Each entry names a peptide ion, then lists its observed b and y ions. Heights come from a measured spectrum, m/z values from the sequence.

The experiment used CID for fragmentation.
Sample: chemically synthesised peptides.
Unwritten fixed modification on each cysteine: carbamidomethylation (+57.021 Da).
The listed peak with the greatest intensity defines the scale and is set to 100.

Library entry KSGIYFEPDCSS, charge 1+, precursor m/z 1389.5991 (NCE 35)
386.24(1) <b4>,
468.14(1) <y4>,
549.30(7) <b5>,
565.19(34) <y5>,
694.23(6) <y6>,
696.37(15) <b6>,
825.41(100) <b7>,
841.30(5) <y7>,
922.47(3) <b8>,
1004.37(10) <y8>,
1037.49(59) <b9>,
1117.45(2) <y9>,
1174.47(6) <y10>,
1197.52(15) <b10>,
1261.50(9) <y11>,
1284.56(27) <b11>

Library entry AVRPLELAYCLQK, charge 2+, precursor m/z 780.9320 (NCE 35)
275.17(8) <y2>,
327.21(27) <b3>,
388.26(15) <y3>,
390.24(3) <b7++>,
424.27(2) <b4>,
425.76(8) <b8++>,
448.24(1) <y7++>,
507.29(10) <b9++>,
537.35(12) <b5>,
548.29(37) <y4>,
569.30(3) <y9++>,
587.31(22) <b10++>,
643.85(13) <b11++>,
666.39(79) <b6>,
695.88(12) <y11++>,
707.88(7) <b12++>,
711.35(36) <y5>,
745.41(9) <y12++>,
850.51(83) <b8>,
895.47(33) <y7>,
1013.58(100) <b9>,
1024.51(10) <y8>,
1137.60(2) <y9>,
1173.61(58) <b10>,
1234.65(63) <y10>,
1286.69(93) <b11>,
1390.75(1) <y11>,
1414.75(68) <b12>

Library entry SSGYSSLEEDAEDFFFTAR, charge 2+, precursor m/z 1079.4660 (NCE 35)
347.20(17) <y3>,
395.16(3) <b4>,
482.19(4) <b5>,
494.27(57) <y4>,
552.26(1) <y9++>,
569.22(3) <b6>,
641.34(68) <y5>,
674.30(1) <y11++>,
682.30(8) <b7>,
788.41(53) <y6>,
795.36(3) <y13++>,
811.35(15) <b8>,
882.39(4) <y15++>,
903.44(78) <y7>,
940.39(18) <b9>,
963.92(9) <y16++>,
992.43(15) <y17++>,
1032.48(71) <y8>,
1035.95(4) <y18++>,
1055.42(26) <b10>,
1103.52(62) <y9>,
1126.45(13) <b11>,
1218.54(90) <y10>,
1255.50(18) <b12>,
1347.59(89) <y11>,
1370.52(23) <b13>,
1476.63(100) <y12>,
1517.59(21) <b14>,
1589.71(23) <y13>,
1664.66(20) <b15>,
1676.74(25) <y14>,
1763.78(17) <y15>,
1811.73(10) <b16>,
1912.78(3) <b17>,
1926.84(1) <y16>,
1983.81(4) <b18>,
1983.86(4) <y17>

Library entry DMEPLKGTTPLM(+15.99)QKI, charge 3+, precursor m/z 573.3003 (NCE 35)
247.07(5) <b2>,
260.20(1) <y2>,
268.15(1) <y4++>,
324.69(1) <y5++>,
373.22(16) <y6++>,
376.12(9) <b3>,
386.19(1) <b7++>,
388.26(2) <y3>,
474.27(1) <y8++>,
487.24(8) <b9++>,
502.78(2) <y9++>,
535.29(30) <y4>,
535.76(10) <b10++>,
566.82(100) <y10++>,
586.25(2) <b5>,
592.30(1) <b11++>,
623.37(1) <y11++>,
648.37(1) <y5>,
665.82(1) <b12++>,
671.89(49) <y12++>,
714.35(4) <b6>,
729.85(3) <b13++>,
736.41(55) <y13++>,
745.43(19) <y6>,
771.37(3) <b7>,
793.90(9) <b14++>,
846.48(1) <y7>,
872.42(1) <b8>,
947.52(1) <y8>,
973.47(5) <b9>,
1004.54(1) <y9>,
1330.64(1) <b12>,
1458.70(1) <b13>

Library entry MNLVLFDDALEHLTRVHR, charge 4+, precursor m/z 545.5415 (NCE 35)
175.12(1) <y1>,
206.13(1) <y3++>,
246.09(13) <b2>,
261.16(1) <y6+++>,
284.18(1) <y4++>,
306.85(1) <y7+++>,
312.18(1) <y2>,
334.70(1) <y5++>,
349.87(1) <y8+++>,
359.17(11) <b3>,
387.56(1) <y9+++>,
391.24(1) <y6++>,
411.24(3) <y10+++>,
411.25(3) <y3>,
449.58(5) <y11+++>,
458.24(5) <b4>,
459.77(3) <y7++>,
487.92(5) <y12+++>,
524.29(3) <y8++>,
536.95(24) <y13+++>,
567.35(1) <y4>,
571.33(2) <b5>,
574.64(100) <y14+++>,
580.84(3) <y9++>,
590.31(1) <b15+++>,
607.66(67) <y15+++>,
616.35(2) <y10++>,
623.33(1) <b16+++>,
645.36(72) <y16+++>,
668.40(1) <y5>,
669.02(1) <b17+++>,
673.87(4) <y11++>,
683.37(10) <y17+++>,
699.84(1) <b12++>,
718.40(1) <b6>,
731.38(12) <y12++>,
756.38(1) <b13++>,
781.48(1) <y6>,
804.92(17) <y13++>,
833.42(1) <b7>,
861.46(18) <y14++>,
910.99(5) <y15++>,
918.54(1) <y7>,
934.49(1) <b16++>,
948.45(1) <b8>,
967.53(1) <y16++>,
1003.02(1) <b17++>,
1019.49(1) <b9>,
1024.56(1) <y17++>,
1132.57(1) <b10>

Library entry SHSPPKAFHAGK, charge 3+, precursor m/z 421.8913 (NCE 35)
138.09(1) <y3++>,
147.11(2) <y1>,
204.13(3) <y2>,
205.10(1) <b4++>,
225.10(64) <b2>,
253.62(1) <b5++>,
275.17(6) <y3>,
280.15(2) <y5++>,
312.13(17) <b3>,
315.67(28) <y6++>,
317.67(4) <b6++>,
353.19(5) <b7++>,
379.72(2) <y7++>,
409.18(3) <b4>,
412.23(9) <y4>,
428.25(7) <y8++>,
476.77(51) <y9++>,
495.25(6) <b9++>,
506.24(6) <b5>,
520.29(100) <y10++>,
530.77(6) <b10++>,
559.28(29) <b11++>,
559.30(29) <y5>,
588.82(1) <y11++>,
630.34(23) <y6>,
634.33(7) <b6>,
705.37(1) <b7>,
758.43(2) <y7>,
852.44(1) <b8>,
855.48(6) <y8>,
952.54(1) <y9>,
989.50(1) <b9>

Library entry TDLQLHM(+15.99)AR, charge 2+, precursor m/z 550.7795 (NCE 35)
175.12(2) <y1>,
217.08(4) <b2>,
246.16(5) <y2>,
265.63(1) <y4++>,
322.17(1) <y5++>,
330.17(9) <b3>,
354.69(1) <b6++>,
386.20(4) <y6++>,
393.19(18) <y3>,
428.21(1) <b7++>,
442.74(100) <y7++>,
458.22(11) <b4>,
463.72(1) <b8++>,
500.26(9) <y8++>,
530.25(55) <y4>,
571.31(10) <b5>,
643.33(45) <y5>,
708.37(13) <b6>,
771.39(18) <y6>,
855.40(5) <b7>,
884.48(3) <y7>,
926.44(4) <b8>,
999.50(1) <y8>

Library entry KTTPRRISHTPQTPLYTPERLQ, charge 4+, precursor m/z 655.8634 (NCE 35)
195.46(1) <b5+++>,
230.15(1) <b2>,
260.16(1) <y2>,
273.16(1) <y4++>,
285.18(1) <b7+++>,
314.19(1) <b8+++>,
321.68(27) <y5++>,
331.20(1) <b3>,
372.21(12) <y6++>,
393.56(1) <b10+++>,
416.26(3) <y3>,
427.27(1) <b7++>,
428.25(1) <b4>,
453.74(8) <y7++>,
468.60(4) <b12+++>,
502.28(11) <b13+++>,
510.28(2) <y8++>,
534.63(14) <b14+++>,
539.32(3) <b9++>,
545.30(8) <y4>,
558.81(24) <y9++>,
560.96(3) <y14+++>,
572.33(77) <b15+++>,
584.35(2) <b5>,
589.84(3) <b10++>,
589.97(3) <y15+++>,
609.33(6) <y10++>,
638.37(16) <b11++>,
642.36(100) <y5>,
660.37(2) <b17+++>,
673.36(1) <y11++>,
679.70(1) <y17+++>,
702.40(18) <b12++>,
721.89(4) <y12++>,
731.73(7) <y18+++>,
735.73(5) <b19+++>,
743.40(59) <y6>,
752.92(48) <b13++>,
772.41(3) <y13++>,
801.45(4) <b14++>,
831.45(8) <y21+++>,
840.94(2) <y14++>,
857.99(84) <b15++>,
884.45(1) <y15++>,
906.47(17) <y7>,
939.52(37) <b16++>,
940.57(10) <b8>,
941.00(4) <y16++>,
990.04(19) <b17++>,
1019.55(2) <y8>,
1038.57(1) <b18++>,
1077.63(1) <b9>,
1116.60(1) <y9>,
1145.62(1) <y19++>,
1178.68(1) <b10>,
1217.65(1) <y10>,
1237.68(1) <b21++>,
1275.73(1) <b11>,
1601.89(1) <b14>

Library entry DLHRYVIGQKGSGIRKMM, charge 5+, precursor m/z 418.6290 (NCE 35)
150.06(11) <y1>,
189.10(1) <y4+++>,
205.10(1) <y3++>,
229.12(13) <b2>,
229.12(13) <b5+++>,
261.64(13) <b4++>,
262.14(13) <b6+++>,
281.10(4) <y2>,
283.15(1) <y4++>,
318.84(2) <b8+++>,
336.52(6) <y9+++>,
339.69(1) <y5++>,
343.17(19) <b5++>,
366.18(15) <b3>,
368.20(10) <y6++>,
392.71(66) <b6++>,
398.21(54) <y11+++>,
404.23(16) <b10+++>,
409.19(45) <y3>,
411.72(27) <y7++>,
435.91(17) <y12+++>,
440.23(100) <y8++>,
449.25(22) <b7++>,
452.25(3) <b12+++>,
468.93(14) <y13+++>,
477.76(25) <b8++>,
504.28(20) <y9++>,
508.95(12) <b14+++>,
522.28(15) <b4>,
523.29(34) <y14+++>,
541.79(22) <b9++>,
568.31(3) <y10++>,
575.32(1) <y15+++>,
596.82(23) <y11++>,
603.68(4) <b16+++>,
605.84(4) <b10++>,
621.01(1) <y16+++>,
634.35(1) <b11++>,
647.36(1) <b17+++>,
653.36(11) <y12++>,
658.70(3) <y17+++>,
678.38(1) <y5>,
685.34(5) <b5>,
702.89(1) <y13++>,
735.40(2) <y6>,
762.92(1) <b14++>,
784.41(6) <b6>,
784.43(6) <y14++>,
822.43(1) <y7>,
862.48(1) <y15++>,
879.45(1) <y8>,
897.49(1) <b7>,
954.52(2) <b8>,
1082.57(1) <b9>